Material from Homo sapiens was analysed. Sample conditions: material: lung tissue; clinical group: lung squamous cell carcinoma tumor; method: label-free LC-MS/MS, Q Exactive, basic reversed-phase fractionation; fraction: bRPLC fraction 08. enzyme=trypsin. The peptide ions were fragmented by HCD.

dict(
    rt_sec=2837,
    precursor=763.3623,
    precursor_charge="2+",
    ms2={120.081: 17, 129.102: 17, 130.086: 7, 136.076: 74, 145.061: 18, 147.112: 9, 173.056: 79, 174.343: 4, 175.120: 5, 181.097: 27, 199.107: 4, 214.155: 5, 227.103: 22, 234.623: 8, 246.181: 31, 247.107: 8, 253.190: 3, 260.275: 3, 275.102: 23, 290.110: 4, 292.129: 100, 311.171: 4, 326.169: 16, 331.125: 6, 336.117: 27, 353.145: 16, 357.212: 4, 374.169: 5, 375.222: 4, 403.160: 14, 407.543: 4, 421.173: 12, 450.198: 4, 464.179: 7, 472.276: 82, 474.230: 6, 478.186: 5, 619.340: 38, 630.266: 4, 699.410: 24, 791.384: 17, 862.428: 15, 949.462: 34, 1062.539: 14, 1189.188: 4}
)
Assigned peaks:
internal YQ 292.129
y4 472.276
b1 173.056
imm(Y) 136.076
y5 619.340
y9 949.462
y2 246.181
b2 336.117
internal PE 227.103
a1 145.061
y7 791.384
y1-18 129.102
imm(F) 120.081
internal PEV 326.169
y8 862.428
y10 1062.539
y1 147.112
y1-17 130.086
b3 464.179
internal SAGD 331.125
internal FPE 374.169
y3-18 357.212
internal PE-28 199.107
y3 375.222
Best match: (carb)-EYQISAGDFPEVK
How sure: secure, 99%
PTMs: carbamylation on the N-terminus
Precursor mass error: +0.3 ppm
Share of listed intensity explained: 78%
Source protein: EH domain-containing protein 4 (EHD4, Q9H223)
Measured neutral mass: 1524.710 Da